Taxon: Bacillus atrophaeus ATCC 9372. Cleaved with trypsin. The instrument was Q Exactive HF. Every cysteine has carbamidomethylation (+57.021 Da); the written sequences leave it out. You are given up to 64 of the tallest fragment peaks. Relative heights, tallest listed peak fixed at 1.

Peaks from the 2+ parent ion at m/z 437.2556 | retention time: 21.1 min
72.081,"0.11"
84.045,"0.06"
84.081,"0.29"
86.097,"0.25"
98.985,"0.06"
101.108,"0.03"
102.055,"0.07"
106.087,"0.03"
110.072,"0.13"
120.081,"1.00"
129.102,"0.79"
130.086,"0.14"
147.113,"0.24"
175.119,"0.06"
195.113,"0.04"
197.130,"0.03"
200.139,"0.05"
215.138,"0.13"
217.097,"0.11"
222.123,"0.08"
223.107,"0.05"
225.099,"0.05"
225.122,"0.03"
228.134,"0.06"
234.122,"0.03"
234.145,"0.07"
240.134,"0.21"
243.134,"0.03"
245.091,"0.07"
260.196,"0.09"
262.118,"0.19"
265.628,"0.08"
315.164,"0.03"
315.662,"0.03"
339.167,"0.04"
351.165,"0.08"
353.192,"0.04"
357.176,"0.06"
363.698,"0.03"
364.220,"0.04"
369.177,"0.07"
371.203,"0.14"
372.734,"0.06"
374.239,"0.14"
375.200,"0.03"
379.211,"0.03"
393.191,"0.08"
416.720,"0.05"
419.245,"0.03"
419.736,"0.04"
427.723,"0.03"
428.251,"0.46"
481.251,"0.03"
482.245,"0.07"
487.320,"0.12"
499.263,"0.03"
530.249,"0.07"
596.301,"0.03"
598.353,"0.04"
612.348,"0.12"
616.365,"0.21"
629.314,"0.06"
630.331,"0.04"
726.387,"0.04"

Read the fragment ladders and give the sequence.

Precursor at m/z 437.2556 and 2+, hence neutral mass 872.497 Da.

y ladder, starting at 19.018 for water plus a proton, read from the C-terminus:
y1 147.113: +128.095 = K
y2 260.196: +113.083 = L/I
y3 374.239: +114.043 = N
y4 487.320: +113.081 = L/I
y5 616.365: +129.045 = E
From the end of the y ladder to the whole peptide (MH+): 257.14 = perhaps E + K, or R + T (order unknown)

Reading, N- to C-terminus: <gap 257.14>ELNLK (unresolved stretches are given as masses). L stands for leucine or isoleucine, which have the same mass.

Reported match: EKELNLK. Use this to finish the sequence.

- EK: calculated 257.138, observed 257.14
Peptide mass: 872.497 Da (calculated).

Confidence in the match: 99%
Peak labels: y1-H2O at 129.102; precursor-H2O(2+) at 428.251; K-NH3 immonium at 84.081; L/I immonium at 86.097; y1 at 147.113; b2-H2O at 240.134; y5 at 616.365; y1-NH3 at 130.086; y3 at 374.239; y4 at 487.320; y2 at 260.196; a1 at 102.055; b3-H2O at 369.177; internal ELN at 357.176; E-H2O immonium at 84.045; y6(2+) at 372.734; y5-H2O at 598.353; internal ELN-H2O at 339.167; y6-NH3(2+) at 364.220; K immonium at 101.108; b5-H2O at 596.301
Probably co-isolated: FNLQHSK/2 at m/z 437.23, with y2 at 234.145; b2 at 262.118; y3 at 371.203; b3 at 375.200; y4 at 499.263; y5 at 612.348; y6 at 726.387